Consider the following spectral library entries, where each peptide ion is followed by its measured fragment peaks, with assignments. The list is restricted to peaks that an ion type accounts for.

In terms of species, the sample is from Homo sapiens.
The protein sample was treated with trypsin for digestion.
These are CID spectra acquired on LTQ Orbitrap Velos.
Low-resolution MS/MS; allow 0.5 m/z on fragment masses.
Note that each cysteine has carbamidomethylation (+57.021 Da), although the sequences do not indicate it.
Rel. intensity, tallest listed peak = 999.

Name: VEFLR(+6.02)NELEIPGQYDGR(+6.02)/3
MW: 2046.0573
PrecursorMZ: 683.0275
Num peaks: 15
399.8 352 y7^2
616.7 82 b10-H2O^2 or b10-NH3^2
625.1 140 b10^2
644.4 78 y5
701.3 140 y6
780.1 82 y13^2
798.3 999 y7
799.3 306 y7+i
836.7 97 y14^2
905.6 69 b15^2
909.8 70 y15^2
1136.5 207 b9
1137.5 86 b9+i
1249.6 169 b10
1250.6 111 b10+i
Estimated probability: 99%

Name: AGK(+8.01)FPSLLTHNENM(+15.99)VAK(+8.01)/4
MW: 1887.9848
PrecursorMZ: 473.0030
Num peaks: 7
394.3 94 b4-H2O or y10^3
483.8 138 y8^2
534.3 747 y9^2
590.9 999 y10^2
606.7 333 y16^3
647.5 447 y11^2
709.5 163 b7 or b13^2
Estimated probability: 99%

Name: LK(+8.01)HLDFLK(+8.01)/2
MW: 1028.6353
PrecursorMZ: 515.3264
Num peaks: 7
387.3 333 b3
390.7 384 y6^2
415.0 457 y3
615.3 282 b5
643.4 267 y5
780.4 999 y6
781.5 372 y6+i
Estimated probability: 95%

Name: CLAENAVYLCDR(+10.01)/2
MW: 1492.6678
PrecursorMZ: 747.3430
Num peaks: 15
345.3 237 b3
460.3 321 y3
571.2 226 b5-NH3
573.2 748 y4
718.4 190 y5-H2O
835.4 999 y6
836.4 218 y6+i
906.4 524 y7
907.4 179 y7+i
1020.4 483 y8
1021.4 248 y8+i
1149.5 347 y9
1150.5 255 y9+i
1220.5 539 y10
1221.6 297 y10+i
Estimated probability: 99%